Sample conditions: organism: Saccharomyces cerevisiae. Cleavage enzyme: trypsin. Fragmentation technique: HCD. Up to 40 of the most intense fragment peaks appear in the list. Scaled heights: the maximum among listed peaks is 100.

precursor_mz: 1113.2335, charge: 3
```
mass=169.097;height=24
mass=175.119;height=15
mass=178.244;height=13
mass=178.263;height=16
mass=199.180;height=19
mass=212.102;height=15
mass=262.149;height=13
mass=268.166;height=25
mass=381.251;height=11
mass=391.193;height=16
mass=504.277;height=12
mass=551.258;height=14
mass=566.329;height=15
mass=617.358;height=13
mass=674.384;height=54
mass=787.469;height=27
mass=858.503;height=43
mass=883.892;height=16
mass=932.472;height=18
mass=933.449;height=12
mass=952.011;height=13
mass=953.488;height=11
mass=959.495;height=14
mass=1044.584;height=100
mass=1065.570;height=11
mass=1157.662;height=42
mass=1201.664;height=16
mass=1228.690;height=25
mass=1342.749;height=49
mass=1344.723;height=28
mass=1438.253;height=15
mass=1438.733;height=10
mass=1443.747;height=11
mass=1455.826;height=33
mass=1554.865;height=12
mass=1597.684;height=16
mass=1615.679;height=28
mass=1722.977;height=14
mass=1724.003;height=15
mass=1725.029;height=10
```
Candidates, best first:
  LIGTEIM[Oxidation]HNDDSDGTPAVINAIWALGLISER (90%)
Modified residues: oxidation on M7
Molecular formula: C145H233N39O49S
Calculated mass: 3336.6660 Da
Mass error: +3.8 ppm
Intensity explained: 69%
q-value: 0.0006
Labelled peaks: 169.097: int(PA), 175.119: y1, 199.180: a2, 268.166: int(PAV), 381.251: int(PAVI), 391.193: y3, 504.277: y4, 566.329: int(PAVINA), 617.358: y5, 674.384: y6, 787.469: y7, 858.503: y8, 883.892: b17-NH3 2+, 1044.584: y9, 1157.662: y10, 1228.690: y11, 1342.749: y12, 1455.826: y13, 1597.684: b15-H2O, 1615.679: b15, 1722.977: y16